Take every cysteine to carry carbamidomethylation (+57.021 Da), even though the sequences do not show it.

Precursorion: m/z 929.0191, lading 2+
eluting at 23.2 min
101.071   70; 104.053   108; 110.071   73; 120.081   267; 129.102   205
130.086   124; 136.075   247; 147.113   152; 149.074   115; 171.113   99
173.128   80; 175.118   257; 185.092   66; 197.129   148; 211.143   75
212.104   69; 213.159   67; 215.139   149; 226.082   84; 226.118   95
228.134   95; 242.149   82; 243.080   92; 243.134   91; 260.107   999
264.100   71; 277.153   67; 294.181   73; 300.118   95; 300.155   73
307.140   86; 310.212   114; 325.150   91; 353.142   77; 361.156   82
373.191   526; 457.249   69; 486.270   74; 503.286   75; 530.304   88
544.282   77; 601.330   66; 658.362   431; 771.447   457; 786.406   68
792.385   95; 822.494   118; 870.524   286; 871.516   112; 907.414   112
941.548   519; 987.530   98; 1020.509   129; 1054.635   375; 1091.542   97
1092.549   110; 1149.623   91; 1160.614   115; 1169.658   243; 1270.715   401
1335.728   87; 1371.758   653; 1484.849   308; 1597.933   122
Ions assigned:
101.071: Imm-Q
104.053: Imm-M
171.113: internal-AV
175.118: y1
197.129: internal-LT-H2O
213.159: internal-VI
215.139: internal-LT
242.149: internal-QI
243.080: b2-NH3
260.107: b2
300.155: internal-DIA
373.191: b3
486.270: b4
530.304: y6
601.330: y7
658.362: y8
771.447: y9
870.524: y10
941.548: y11
987.530: b9
1054.635: y12
1169.658: y13
1270.715: y14
1371.758: y15
1484.849: y16
1597.933: y17
Putative peptide: MQILTTDIAVIGAGGAGLR (very high, 99%)
PTMs: none
Molecular formula: C80H141N23O25S
Precursor error: +2.5 ppm
Share of listed intensity explained: 63%
Bond coverage: 13 of 18
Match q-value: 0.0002
Precursor neutral mass: 1856.024 Da

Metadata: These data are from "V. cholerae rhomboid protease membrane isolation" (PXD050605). Sample species: Vibrio cholerae O1 biovar El Tor str. N16961. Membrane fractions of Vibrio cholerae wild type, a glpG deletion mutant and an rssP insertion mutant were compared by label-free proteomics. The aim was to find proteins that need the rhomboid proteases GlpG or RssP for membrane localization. Conditions of this sample: strain: N16961; material: membrane fraction; fraction: gel band 10. Enzyme: trypsin. Acquisition was done on Orbitrap Fusion Lumos.